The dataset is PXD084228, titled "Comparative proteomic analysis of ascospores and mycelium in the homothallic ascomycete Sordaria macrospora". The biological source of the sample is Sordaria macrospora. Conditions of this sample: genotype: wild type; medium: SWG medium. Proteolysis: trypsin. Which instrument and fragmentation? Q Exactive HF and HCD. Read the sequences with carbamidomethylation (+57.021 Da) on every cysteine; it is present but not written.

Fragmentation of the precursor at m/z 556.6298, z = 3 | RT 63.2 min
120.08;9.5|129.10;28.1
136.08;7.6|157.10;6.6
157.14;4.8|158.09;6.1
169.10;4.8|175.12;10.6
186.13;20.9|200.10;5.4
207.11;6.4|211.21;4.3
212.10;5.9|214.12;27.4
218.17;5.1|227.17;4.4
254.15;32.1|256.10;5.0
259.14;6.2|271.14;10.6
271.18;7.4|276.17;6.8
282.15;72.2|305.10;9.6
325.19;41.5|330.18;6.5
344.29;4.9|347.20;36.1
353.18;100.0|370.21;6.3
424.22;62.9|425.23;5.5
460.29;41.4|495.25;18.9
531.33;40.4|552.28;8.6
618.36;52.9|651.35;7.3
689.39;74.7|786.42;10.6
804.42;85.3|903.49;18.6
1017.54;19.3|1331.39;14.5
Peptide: (pyro)-QGLAAAGVNVDASALATR [0.99]
Formula: C70H118N22O25; Calculated mass: 1666.8638 Da; Share of listed intensity explained: 90%; Bonds covered: 15 of 17; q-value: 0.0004; Protein match: Carrier domain-containing protein (SMACR_07671, A0A8S9A141); Protein's organism: Sordaria macrospora; Neutral mass: 1666.868 Da; Residues the ladder does not order: Q1-L3
Annotated peaks: 129.10 -> GV-CO internal, 157.10 -> GV internal, 158.09 -> y1-NH3, 175.12 -> y1, 186.13 -> VN-CO internal, 200.10 -> AAG internal, 214.12 -> VN internal, 254.15 -> a3, 259.14 -> y2-NH3, 271.14 -> GVN internal, 276.17 -> y2, 282.15 -> b3, 325.19 -> a4, 330.18 -> y3-NH3, 347.20 -> y3, 353.18 -> b4, 370.21 -> GVNV internal, 424.22 -> b5, 460.29 -> y4, 495.25 -> b6, 531.33 -> y5, 552.28 -> b7, 618.36 -> y6, 651.35 -> b8, 689.39 -> y7, 786.42 -> y8-H2O, 804.42 -> y8, 903.49 -> y9, 1017.54 -> y10